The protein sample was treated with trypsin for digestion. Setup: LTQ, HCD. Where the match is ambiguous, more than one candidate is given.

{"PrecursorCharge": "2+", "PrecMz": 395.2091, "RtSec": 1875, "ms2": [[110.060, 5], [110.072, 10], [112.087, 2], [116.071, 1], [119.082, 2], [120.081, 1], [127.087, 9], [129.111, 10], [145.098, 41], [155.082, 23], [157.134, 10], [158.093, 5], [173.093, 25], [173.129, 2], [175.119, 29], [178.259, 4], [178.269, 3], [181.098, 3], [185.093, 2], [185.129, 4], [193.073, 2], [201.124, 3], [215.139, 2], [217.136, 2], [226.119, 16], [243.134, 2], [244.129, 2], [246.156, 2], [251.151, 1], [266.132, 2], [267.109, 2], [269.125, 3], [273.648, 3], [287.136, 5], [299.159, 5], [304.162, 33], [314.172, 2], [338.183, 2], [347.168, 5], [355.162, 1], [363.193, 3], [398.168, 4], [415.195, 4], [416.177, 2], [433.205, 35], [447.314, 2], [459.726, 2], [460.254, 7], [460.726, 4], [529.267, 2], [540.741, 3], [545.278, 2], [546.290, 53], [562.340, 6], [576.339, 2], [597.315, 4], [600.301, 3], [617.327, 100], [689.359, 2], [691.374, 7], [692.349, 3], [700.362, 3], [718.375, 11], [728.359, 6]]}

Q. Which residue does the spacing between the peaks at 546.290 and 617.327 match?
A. gap=71.037; residue=alanine (A); residue mass=71.037

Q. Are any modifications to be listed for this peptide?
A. No reportable modification.

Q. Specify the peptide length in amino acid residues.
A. Its length is 7 residues.

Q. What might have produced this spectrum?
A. ATALEER
Confidence: 0.99

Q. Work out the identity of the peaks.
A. [(617.327, "y5+"), (546.290, "y4+"), (145.098, "a2+"), (433.205, "y3+"), (304.162, "y2+"), (175.119, "y1+"), (173.093, "b2+"), (155.082, "b2-H2O+"), (226.119, "b3-H2O+"), (718.375, "y6+"), (157.134, "int AL-CO"), (158.093, "y1-NH3+"), (287.136, "y2-NH3+"), (415.195, "y3-H2O+"), (185.129, "int AL"), (273.648, "y4++"), (600.301, "y5-NH3+"), (700.362, "y6-H2O+"), (416.177, "y3-NH3+"), (529.267, "y4-NH3+"), (215.139, "int LE-CO"), (243.134, "int LE"), (112.087, "Imm-R-NH3"), (314.172, "int ALE"), (244.129, "b3+")]

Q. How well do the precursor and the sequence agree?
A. Calc. m/z 395.2087, error +1.0 ppm.

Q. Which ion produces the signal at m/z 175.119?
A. The peak at m/z 175.119 is y1+: the last residue (R), charge 1+.